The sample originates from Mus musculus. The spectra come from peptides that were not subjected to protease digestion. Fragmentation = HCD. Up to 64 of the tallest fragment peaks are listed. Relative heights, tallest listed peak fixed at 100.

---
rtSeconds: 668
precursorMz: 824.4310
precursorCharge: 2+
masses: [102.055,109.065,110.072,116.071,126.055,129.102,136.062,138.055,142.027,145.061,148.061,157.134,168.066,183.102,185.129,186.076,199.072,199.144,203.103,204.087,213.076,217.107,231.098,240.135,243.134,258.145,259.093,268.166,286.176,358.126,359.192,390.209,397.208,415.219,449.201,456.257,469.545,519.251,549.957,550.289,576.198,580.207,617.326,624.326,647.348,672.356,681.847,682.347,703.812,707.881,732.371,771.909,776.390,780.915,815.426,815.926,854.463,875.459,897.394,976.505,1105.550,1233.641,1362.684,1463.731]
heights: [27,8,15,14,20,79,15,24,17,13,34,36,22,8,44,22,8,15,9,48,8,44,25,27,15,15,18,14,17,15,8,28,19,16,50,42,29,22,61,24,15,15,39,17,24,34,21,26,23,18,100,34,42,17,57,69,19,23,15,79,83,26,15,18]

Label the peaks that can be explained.
390.209: y3; 519.251: y4; 647.348: y5; 776.390: y6; 875.459: y7; 976.505: y8; 1105.550: y9; 1233.641: y10; 617.326: y10++; 1362.684: y11; 681.847: y11++; 1463.731: y12; 732.371: y12++; 185.129: b2; 286.176: b3; 415.219: b4; 672.356: b6; 707.881: b12++; 771.909: b13++; 268.166: b3-H2O; 397.208: b4-H2O; 854.463: b8-H2O; 157.134: a2; 815.426: precursor-H2O++; 203.103: TE-CO internal; 231.098: TE internal; 240.135: EK-H2O internal; 258.145: EK internal; 359.192: TEK internal; 102.055: imm. E; 682.347: y11++ M+1; 815.926: precursor-H2O++ M+1

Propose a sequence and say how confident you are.
AITEKETVEKERQS [99%]